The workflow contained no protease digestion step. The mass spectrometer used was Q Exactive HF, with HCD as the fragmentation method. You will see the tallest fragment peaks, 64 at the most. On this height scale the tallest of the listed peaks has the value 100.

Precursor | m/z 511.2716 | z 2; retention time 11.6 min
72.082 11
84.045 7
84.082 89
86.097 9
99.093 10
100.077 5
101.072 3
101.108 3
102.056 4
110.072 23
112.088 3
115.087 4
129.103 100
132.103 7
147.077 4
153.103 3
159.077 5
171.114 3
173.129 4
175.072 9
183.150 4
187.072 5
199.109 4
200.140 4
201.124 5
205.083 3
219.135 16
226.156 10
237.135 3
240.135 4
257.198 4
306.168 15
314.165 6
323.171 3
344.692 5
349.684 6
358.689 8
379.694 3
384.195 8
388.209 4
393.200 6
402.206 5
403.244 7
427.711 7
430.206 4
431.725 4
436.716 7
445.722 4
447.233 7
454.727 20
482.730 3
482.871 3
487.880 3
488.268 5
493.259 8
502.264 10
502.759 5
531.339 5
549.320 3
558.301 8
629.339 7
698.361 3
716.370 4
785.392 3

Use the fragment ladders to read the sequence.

The precursor sits at m/z 511.2716 with charge 2+, so the neutral mass is 1020.529 Da.

y series, reading in from the C-terminus, initial value water plus a proton (19.018):
y1 132.103: +113.085 = L/I
y2 219.135: +87.032 = S
y3 306.168: +87.033 = S
y4 393.200: +87.032 = S
The gap from the last y ion to the whole peptide (MH+) is 628.34, which corresponds to a stretch of undetermined residues

b series | from N-terminus | start H+ (1.007):
b(n) 430.206: +429.199 = a stretch of undetermined residues
b(n) 558.301: +128.095 = K
b(n) 629.339: +71.038 = A
b(n) 716.370: +87.031 = S
Delta mass, final b ion to full peptide (MH+ minus water): 287.16 = a gap that may be M + R (this step gives no order)

Result: {429.199}KASSSL, incomplete where a mass is shown. Leu and Ile weigh the same, so both are written L.

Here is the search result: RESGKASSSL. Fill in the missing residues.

429.199 Da is RESG, whose residues add up to 429.197.
Calculated mass 1020.520 Da; observed 1020.529 Da.

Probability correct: 0.99
Peak labels:
  84.045 E-H2O immonium
  84.082 K-NH3 immonium
  86.097 L/I immonium
  101.108 K immonium
  102.056 E immonium
  112.088 R-NH3 immonium
  132.103 y1
  201.124 y2-H2O
  219.135 y2
  306.168 y3
  349.684 b7-H2O^2
  358.689 b7^2
  393.200 y4
  402.206 b8^2
  430.206 b4
  436.716 b9-H2O^2
  445.722 b9^2
  502.264 precursor-H2O^2
  502.759 precursor-NH3^2
  558.301 b5
  629.339 b6
  698.361 b7-H2O
  716.370 b7
  785.392 b8-H2O